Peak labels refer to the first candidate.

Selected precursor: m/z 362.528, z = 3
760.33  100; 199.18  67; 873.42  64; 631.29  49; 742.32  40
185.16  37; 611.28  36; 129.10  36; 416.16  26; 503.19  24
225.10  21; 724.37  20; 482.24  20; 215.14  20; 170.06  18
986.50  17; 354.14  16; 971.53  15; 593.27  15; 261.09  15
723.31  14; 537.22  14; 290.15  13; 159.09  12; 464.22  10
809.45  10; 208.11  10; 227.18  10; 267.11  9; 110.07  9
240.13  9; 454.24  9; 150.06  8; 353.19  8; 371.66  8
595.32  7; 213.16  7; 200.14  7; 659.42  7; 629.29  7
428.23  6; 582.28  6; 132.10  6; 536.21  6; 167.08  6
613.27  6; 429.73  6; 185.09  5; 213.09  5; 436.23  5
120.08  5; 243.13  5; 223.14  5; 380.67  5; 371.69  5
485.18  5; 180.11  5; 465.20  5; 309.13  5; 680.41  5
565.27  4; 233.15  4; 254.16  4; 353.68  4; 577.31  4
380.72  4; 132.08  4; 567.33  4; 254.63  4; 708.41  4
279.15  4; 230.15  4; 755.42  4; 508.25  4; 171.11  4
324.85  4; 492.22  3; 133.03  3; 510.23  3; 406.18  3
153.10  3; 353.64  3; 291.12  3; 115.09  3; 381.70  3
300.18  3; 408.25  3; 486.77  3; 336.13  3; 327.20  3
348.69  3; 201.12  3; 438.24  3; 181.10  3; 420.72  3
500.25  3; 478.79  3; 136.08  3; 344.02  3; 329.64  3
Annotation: 110.07 is H immonium, 150.06 is y1, 185.16 is a2, 213.16 is b2, 261.09 is y2-H2O, 336.13 is int(SHE-H2O), 353.19 is int(KSH), 354.14 is int(SHE), 371.66 is y6-H2O^2, 380.67 is y6^2, 416.16 is y3, 482.24 is int(EKSH), 485.18 is y4-H2O, 503.19 is y4, 613.27 is y5-H2O, 631.29 is y5, 742.32 is y6-H2O, 760.33 is y6, 873.42 is y7, 986.50 is y8
Proposed sequence: VLIEKSHEM - firm
Bonds covered: 7 of 8
Source protein: Uveal autoantigen with coiled-coil domains and ankyrin repeats (UACA, Q9BZF9)
Position in protein: 1049-1057
Taxon: Homo sapiens
Neutral mass: 1084.562 Da
Residues whose order the peaks leave open: H7-E8

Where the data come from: Sample source (organism): Homo sapiens. No protease was used to prepare these peptides. Spectra were acquired on Orbitrap Ascend.